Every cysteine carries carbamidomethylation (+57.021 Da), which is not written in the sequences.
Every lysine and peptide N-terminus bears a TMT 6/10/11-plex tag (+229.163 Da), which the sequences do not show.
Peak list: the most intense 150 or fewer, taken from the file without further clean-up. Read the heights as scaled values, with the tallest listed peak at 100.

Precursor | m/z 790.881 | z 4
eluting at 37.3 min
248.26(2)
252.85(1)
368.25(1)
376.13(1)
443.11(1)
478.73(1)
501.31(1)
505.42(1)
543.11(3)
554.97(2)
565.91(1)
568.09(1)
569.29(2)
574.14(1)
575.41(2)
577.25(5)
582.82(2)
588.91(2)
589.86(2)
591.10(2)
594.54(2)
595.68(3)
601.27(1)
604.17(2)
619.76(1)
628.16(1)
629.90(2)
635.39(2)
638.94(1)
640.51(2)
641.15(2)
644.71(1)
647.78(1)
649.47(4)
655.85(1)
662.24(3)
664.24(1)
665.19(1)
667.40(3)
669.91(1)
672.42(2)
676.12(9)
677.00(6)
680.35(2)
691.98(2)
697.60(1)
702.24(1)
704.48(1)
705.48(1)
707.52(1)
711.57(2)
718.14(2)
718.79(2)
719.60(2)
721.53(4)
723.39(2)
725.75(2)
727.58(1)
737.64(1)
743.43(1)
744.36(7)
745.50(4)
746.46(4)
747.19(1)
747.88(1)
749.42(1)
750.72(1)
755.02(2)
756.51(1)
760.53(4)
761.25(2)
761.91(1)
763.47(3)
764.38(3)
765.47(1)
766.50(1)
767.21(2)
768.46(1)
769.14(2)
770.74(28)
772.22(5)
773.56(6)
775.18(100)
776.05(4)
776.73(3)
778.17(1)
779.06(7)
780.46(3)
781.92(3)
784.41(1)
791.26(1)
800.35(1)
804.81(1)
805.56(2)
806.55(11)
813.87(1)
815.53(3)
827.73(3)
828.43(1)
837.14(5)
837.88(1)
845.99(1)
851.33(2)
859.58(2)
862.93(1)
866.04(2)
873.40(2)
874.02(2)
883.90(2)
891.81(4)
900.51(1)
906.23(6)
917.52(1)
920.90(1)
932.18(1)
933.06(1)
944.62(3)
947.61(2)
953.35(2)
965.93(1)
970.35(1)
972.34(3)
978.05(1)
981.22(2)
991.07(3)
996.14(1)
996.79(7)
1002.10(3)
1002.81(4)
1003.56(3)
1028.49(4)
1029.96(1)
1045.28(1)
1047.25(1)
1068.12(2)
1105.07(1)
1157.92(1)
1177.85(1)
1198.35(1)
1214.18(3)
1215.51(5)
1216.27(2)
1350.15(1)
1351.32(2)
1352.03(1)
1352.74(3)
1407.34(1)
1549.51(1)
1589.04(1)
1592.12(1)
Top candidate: unassigned
Neutral mass: 3159.495 Da

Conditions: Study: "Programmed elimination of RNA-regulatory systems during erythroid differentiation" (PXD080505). Organisms in this study: Homo sapiens and Mus musculus. Digestion of the proteins employed trypsin. For these spectra the fragmentation method was CID. Fragment masses are of low resolution, good to about 0.5 m/z.